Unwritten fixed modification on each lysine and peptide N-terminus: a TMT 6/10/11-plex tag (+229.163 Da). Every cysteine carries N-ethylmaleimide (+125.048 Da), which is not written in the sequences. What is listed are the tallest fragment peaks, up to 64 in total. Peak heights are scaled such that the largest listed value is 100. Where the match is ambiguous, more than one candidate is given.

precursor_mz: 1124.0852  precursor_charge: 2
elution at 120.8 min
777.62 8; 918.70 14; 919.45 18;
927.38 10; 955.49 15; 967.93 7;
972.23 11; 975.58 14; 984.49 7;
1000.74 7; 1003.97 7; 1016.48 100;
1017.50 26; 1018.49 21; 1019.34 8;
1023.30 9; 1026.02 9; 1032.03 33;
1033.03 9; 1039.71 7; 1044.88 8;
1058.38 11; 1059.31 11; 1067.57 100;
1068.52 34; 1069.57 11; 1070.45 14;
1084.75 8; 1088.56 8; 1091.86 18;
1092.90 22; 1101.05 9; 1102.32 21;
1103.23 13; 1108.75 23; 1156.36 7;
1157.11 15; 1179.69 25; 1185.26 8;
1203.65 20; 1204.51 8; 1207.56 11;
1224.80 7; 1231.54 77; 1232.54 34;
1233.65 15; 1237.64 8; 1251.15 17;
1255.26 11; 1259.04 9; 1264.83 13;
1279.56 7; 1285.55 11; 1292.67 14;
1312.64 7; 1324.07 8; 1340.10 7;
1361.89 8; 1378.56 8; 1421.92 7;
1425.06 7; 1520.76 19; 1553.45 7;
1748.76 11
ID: GLVCCLYPPGAFVSVSR
Certainty: 0.90
PTMs: only the fixed ones; Molecular formula: C100[13C]4H160N23[15N]O27S2; Precursor mass error: +5.7 ppm; Intensity explained: 35%; Cleavages seen: 6 of 16; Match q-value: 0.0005; Protein's organism: Mus musculus; Measured neutral mass: 2246.156 Da; Order not fixed by the main ion series: G1-V3, P9-R17
Explained peaks:
919.45,y9
927.38,a5
955.49,b5
1016.48,y10
1017.50,y10 13C
1179.69,y11
1203.65,a7
1231.54,b7
1232.54,b7 13C
1292.67,y12
1520.76,y13
1748.76,y14

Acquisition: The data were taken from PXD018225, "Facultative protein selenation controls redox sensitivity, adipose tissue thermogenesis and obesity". Sample source (organism): Mus musculus. The study developed a mass spectrometric method to detect selenium incorporated into proteins in place of sulfur, focusing on thermogenic adipose tissue in mice. It examined facultative selenocysteine incorporation at cysteine sites such as UCP1 C253 and the effect of dietary selenium supplementation. The proteins had been digested by trypsin. MS/MS on LTQ Orbitrap Velos, fragmentation by CID. Fragment masses are of low resolution, good to about 0.5 m/z.